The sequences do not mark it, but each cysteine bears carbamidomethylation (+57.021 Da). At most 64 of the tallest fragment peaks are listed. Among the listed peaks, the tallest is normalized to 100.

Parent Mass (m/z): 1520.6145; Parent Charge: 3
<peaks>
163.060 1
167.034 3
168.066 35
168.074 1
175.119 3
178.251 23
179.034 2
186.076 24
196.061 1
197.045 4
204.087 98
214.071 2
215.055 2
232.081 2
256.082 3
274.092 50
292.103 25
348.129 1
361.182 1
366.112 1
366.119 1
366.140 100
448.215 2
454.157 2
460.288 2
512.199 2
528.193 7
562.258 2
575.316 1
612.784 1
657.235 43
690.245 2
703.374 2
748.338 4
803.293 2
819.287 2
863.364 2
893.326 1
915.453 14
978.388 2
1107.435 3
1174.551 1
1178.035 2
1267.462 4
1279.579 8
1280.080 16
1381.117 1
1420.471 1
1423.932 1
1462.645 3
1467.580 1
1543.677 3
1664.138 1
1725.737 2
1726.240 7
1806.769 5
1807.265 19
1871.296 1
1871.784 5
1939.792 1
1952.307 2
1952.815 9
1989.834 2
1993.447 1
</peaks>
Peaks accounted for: 175.119 is y1; 460.288 is y4; 575.316 is y5; 703.374 is y6; 915.453 is y8; 1174.551 is y10; 168.066 is HexNAc-2H2O; 186.076 is HexNAc-H2O; 204.087 is HexNAc; 274.092 is NeuAc-H2O; 292.103 is NeuAc; 366.140 is HexHexNAc; 528.193 is Hex2HexNAc; 657.235 is HexHexNAcNeuAc; 1178.035 is Y0^2+; 1279.579 is Y1^2+; 1381.117 is Y2^2+; 1280.080 is Y1^2+ isotope
Top candidate: GLTFQQNASSM(+15.99)CVPDQDTAIR, glycosylated (about 2205 Da of glycan, composition uncertain), 90%
Precursor neutral mass: 4558.822 Da

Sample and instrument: Organism of origin: Homo sapiens. Recorded for this sample: material: blood plasma IgG; clinical group: healthy control. The enzyme used for digestion was trypsin. Fragmentation: HCD; instrument: Orbitrap Fusion Lumos.